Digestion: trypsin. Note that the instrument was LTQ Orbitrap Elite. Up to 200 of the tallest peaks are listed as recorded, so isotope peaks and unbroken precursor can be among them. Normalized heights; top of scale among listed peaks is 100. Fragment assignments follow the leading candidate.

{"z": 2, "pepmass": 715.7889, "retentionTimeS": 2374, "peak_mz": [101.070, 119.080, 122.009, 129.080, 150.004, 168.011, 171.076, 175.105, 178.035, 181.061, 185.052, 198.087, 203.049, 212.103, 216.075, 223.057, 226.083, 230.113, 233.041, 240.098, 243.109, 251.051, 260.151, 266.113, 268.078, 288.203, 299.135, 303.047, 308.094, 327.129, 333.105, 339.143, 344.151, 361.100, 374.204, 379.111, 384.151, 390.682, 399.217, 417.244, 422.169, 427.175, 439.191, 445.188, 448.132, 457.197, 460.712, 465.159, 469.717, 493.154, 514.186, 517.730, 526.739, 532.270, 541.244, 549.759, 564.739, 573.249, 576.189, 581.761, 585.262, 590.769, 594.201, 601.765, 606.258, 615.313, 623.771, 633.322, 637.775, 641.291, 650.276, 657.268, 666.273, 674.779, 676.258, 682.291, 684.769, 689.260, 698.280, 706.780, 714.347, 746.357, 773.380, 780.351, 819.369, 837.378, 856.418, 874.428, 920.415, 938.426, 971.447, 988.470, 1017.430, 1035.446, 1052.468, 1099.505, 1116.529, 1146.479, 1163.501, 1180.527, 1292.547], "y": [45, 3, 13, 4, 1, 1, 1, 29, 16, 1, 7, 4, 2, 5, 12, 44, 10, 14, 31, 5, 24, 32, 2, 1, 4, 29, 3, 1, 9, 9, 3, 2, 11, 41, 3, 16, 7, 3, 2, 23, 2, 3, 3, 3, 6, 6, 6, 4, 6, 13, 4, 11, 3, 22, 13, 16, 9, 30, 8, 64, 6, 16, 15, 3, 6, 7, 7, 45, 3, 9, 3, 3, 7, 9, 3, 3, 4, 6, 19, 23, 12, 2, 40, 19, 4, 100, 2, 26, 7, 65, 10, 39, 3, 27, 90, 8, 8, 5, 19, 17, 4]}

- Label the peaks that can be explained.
  837.378 is y7; 1052.468 is y9; 938.426 is y8; 581.761 is y10-H2O++; 101.070 is Q immonium; 633.322 is y5; 223.057 is a2; 361.100 is b3-H2O; 773.380 is y7-CH4SO; 988.470 is y9-CH4SO; 251.051 is b2; 233.041 is b2-H2O; 288.203 is y2; 1035.446 is y9-NH3; 874.428 is y8-CH4SO; 243.109 is int QN; 706.780 is p-H2O++; 417.244 is y3; 532.270 is y4; 780.351 is y6; 1163.501 is y10-NH3; 1180.527 is y10; 590.769 is y10++; 379.111 is b3; 594.201 is b5; 230.113 is int TQ; 493.154 is b4; 122.009 is a1; 517.730 is y9-H2O++; 641.291 is y11++; 576.189 is b5-H2O; 1116.529 is y10-CH4SO; 920.415 is y8-H2O; 615.313 is y5-H2O; 460.712 is y8-H2O++; 469.717 is y8++; 212.103 is int TQ-H2O; 819.369 is y7-H2O; 465.159 is a4; 526.739 is y9++; 390.682 is y6++

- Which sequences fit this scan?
  C[Methylthio]TQNTGM[Oxidation]TDELR
Estimated confidence: 0.99

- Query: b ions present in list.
  b2, b3, b4 and b5.

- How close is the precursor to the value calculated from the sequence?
  The calculated m/z is 715.7891, so the error is -0.2 ppm.

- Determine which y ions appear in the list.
  y2, y3, y4, y5, y6, y7, y8, y9, y10 and y11.